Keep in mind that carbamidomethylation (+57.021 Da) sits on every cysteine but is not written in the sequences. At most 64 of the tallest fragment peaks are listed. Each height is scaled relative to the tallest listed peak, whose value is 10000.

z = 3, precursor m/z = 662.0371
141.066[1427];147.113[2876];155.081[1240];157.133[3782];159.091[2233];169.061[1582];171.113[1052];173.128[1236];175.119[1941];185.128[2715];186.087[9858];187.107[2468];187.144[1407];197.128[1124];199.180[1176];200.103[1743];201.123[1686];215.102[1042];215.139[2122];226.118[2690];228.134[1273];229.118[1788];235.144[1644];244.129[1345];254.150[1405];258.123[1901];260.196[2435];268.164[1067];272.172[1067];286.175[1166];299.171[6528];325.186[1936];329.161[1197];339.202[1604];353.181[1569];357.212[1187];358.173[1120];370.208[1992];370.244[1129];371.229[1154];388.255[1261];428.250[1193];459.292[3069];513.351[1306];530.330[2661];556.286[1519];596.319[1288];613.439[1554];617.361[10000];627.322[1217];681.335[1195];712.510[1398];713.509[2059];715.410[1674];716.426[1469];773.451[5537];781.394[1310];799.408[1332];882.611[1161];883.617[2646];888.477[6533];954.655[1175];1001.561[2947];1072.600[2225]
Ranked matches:
1. ANLAWAATLALN[Deamidated]GVSAAQLK (0.99)
Mods: deamidation on N12
Theoretical neutral mass: 1983.0789 Da
Precursor mass error: +5.3 ppm
Share of listed intensity explained: 77%
Backbone bonds with an ion: 17 of 19
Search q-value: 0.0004
Source protein: NADH-dependent butanol dehydrogenase a (Bdh i) (COPRO5265_1098, B5Y9G2)
Position in protein: 241-260
Precursor neutral mass: 1983.089 Da
Peak assignments: 147.113 [y1], 260.196 [y2], 388.255 [y3], 459.292 [y4], 530.330 [y5], 617.361 [y6], 716.426 [y7], 773.451 [y8], 888.477 [y9], 1001.561 [y10], 1072.600 [y11], 186.087 [b2], 299.171 [b3], 370.208 [b4], 556.286 [b5], 627.322 [b6], 799.408 [b8], 370.244 [y3-H2O], 371.229 [y3-NH3], 169.061 [b2-NH3], 353.181 [b4-NH3], 681.335 [b7-NH3], 781.394 [b8-H2O], 157.133 [int. LA-CO], 185.128 [int. LA], 187.107 [int. VS], 187.144 [int. TL-CO], 197.128 [int. TL-H2O], 200.103 [int. AQ], 201.123 [int. LN[Deamidated]-CO], 215.139 [int. TL], 226.118 [int. AAT-H2O], 228.134 [int. NL], 229.118 [int. LN[Deamidated]], 244.129 [int. AAT], 258.123 [int. AW], 268.164 [int. ATL-H2O], 286.175 [int. ATL], 329.161 [int. AWA], 357.212 [int. AATL], 358.173 [int. SAAQ], 159.091 [imm W]

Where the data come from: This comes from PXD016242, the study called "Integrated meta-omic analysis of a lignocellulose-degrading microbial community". Recorded for this sample: organism: SEM1b microbial consortium (Ruminiclostridium thermocellum, Coprothermobacter proteolyticus, Methanothermobacter thermautotrophicus and others); material: cells from culture; medium: spruce cellulose medium; time: 13 h. Digested with trypsin. Recorded with HCD fragmentation (instrument: Q Exactive).